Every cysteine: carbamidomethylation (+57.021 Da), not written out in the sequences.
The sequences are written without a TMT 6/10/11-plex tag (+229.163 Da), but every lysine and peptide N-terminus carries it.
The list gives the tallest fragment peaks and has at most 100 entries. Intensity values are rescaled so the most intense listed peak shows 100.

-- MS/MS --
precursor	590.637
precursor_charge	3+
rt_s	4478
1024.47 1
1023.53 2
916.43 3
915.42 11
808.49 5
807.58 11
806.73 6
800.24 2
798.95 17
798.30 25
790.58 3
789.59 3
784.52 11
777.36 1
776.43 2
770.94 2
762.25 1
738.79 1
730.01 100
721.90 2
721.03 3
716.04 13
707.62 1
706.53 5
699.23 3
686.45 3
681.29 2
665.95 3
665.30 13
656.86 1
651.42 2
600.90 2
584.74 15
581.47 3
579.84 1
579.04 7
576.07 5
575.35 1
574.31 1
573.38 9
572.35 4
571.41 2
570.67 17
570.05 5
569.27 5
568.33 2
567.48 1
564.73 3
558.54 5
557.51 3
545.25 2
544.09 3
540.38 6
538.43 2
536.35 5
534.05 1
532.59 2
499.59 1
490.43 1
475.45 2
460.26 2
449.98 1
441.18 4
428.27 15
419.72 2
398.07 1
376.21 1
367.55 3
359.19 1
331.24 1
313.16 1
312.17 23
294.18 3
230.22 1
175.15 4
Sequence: ETILNDREEEHR
Chance of being right: 99%
Close rivals: nothing close
Mods: only the fixed ones | Chemical formula: C70[13C]4H121N22[15N]O27 | Monoisotopic mass: 1768.8907 Da | Intensity explained: 55% | Cleavages seen: 8 of 11 | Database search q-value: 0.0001 | Neutral mass: 1768.889 Da
Peaks accounted for: 730.01 [b10(2+)]; 798.30 [b11(2+)]; 312.17 [y2]; 428.27 [y6(2+)]; 584.74 [precursor-H2O(3+)]; 665.30 [b9(2+)]; 915.42 [b6]; 573.38 [b3]; 706.53 [y11(2+)]; 536.35 [b7(2+)]; 441.18 [y3]; 175.15 [y1]; 699.23 [y5]; 686.45 [b4]; 916.43 [b6 isotope]; 294.18 [y2-H2O]; 574.31 [b3 isotope]

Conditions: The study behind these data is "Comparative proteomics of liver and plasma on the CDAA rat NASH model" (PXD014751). The sample analysed here came from Rattus norvegicus. Recorded for this sample: strain: Han Wistar (RjHan:WI); time: 12 weeks on diet; diet: CDAA and CSAA animals mixed in one TMT plex. Protease used: trypsin. Instrument = Orbitrap Fusion Lumos; fragmentation = CID. MS2 resolution: low (0.5 m/z tolerance).